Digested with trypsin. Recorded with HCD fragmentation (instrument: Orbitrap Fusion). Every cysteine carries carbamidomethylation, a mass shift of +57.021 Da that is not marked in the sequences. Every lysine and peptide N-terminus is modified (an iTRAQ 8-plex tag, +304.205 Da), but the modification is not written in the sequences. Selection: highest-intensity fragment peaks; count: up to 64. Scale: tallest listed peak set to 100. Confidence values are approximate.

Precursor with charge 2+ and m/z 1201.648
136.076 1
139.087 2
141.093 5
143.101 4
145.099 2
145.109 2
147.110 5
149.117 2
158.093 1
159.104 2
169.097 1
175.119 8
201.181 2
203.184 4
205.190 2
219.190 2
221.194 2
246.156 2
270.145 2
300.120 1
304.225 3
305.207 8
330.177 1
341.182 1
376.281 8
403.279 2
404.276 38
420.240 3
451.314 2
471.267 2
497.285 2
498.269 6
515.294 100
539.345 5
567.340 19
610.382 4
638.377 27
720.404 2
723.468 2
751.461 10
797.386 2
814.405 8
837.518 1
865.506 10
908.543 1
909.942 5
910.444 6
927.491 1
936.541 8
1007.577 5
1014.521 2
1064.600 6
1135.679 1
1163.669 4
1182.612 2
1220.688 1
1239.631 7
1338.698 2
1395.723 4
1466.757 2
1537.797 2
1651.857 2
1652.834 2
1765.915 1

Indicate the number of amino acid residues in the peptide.
Its length is 22 residues.

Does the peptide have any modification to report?
The answer is no.

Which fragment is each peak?
y1 +R = 175.119 | y2 +A = 246.156 | y5 +PAT = 515.294 | y8 +PSD = 814.405 | y9 +L = 927.491 | y10 +S = 1014.521 | y12 +PA = 1182.612 | y13 +G = 1239.631 | y14 +V = 1338.698 | y15 +G = 1395.723 | y16 +A = 1466.757 | y17 +A = 1537.797 | y18 +N = 1651.857 | b1 +V = 404.276 | b2 +Y = 567.340 | b3 +A = 638.377 | b4 +I = 751.461 | b5 +N = 865.506 | b6 +A = 936.541 | b7 +A = 1007.577 | b8 +G = 1064.600 | b9 +V = 1163.669 | b10 +G = 1220.688 | y1-NH3 = 158.093 | y3-NH3 = 330.177 | y5-H2O = 497.285 | y5-NH3 = 498.269 | y8-NH3 = 797.386 | a1 = 376.281 | a2 = 539.345 | a3 = 610.382 | a4 = 723.468 | a5 = 837.518 | a6 = 908.543 | a9 = 1135.679 | int PA = 169.097 | int PAT = 270.145 | int PSD = 300.120 | int PATA = 341.182 | imm(Y) = 136.076

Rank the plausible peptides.
VYAINAAGVGPASLPSDPATAR - confident

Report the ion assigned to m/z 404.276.
The peak at m/z 404.276 is assigned to b1, which represents the first residue (V), charge 1+.

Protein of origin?
Titin (A0A480SN35), residues 11170 to 11191; it is shared, with other genes numbering 19.